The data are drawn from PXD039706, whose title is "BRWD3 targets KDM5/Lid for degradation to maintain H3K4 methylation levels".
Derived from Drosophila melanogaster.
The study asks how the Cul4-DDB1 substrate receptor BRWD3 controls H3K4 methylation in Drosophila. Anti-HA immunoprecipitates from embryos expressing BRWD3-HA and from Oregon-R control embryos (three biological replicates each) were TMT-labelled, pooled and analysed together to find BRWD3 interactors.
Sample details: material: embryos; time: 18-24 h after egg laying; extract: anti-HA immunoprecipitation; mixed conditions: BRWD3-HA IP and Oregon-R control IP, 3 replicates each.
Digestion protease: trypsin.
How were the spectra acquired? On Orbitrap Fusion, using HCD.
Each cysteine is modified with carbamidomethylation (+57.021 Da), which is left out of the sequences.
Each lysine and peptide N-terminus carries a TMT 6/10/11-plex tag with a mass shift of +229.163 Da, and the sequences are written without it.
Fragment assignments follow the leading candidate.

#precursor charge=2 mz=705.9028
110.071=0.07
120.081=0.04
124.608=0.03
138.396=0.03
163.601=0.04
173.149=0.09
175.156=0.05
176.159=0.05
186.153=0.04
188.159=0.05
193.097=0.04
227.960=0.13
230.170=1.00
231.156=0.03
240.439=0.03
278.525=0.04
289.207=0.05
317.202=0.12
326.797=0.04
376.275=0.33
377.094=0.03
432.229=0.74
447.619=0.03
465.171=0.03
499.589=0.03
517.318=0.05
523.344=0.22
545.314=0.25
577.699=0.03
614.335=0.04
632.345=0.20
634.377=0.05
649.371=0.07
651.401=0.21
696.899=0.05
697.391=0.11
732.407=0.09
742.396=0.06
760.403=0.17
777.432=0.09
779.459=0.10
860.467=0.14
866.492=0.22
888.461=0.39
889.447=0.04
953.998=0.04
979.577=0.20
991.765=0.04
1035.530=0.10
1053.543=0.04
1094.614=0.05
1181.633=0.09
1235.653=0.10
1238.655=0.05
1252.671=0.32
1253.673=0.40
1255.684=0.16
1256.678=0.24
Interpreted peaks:
y1+ 376.275
y2+ 523.344
y3+ 651.401
y4+ 779.459
y5+ 866.492
y6+ 979.577
b1+ 317.202
b2+ 432.229
b3+ 545.314
b4+ 632.345
b5+ 760.403
b6+ 888.461
b7+ 1035.530
y3-NH3+ 634.377
b4-H2O+ 614.335
b5-H2O+ 742.396
a1+ 289.207
a3+ 517.318
a5+ 732.407
a6+ 860.467
p-H2O++ 696.899
p-NH3++ 697.391
imm F 120.081
cleaved tag 230.170
Ranking:
1. SDLSQQFK, confident
Molecular formula: C57[13C]8H105N13[15N]2O19 | Error: -0.7 ppm | Share of listed intensity explained: 65% | Backbone bonds with an ion: 7 of 7 | Measured neutral mass: 1409.791 Da | Order not shown by the fragments: none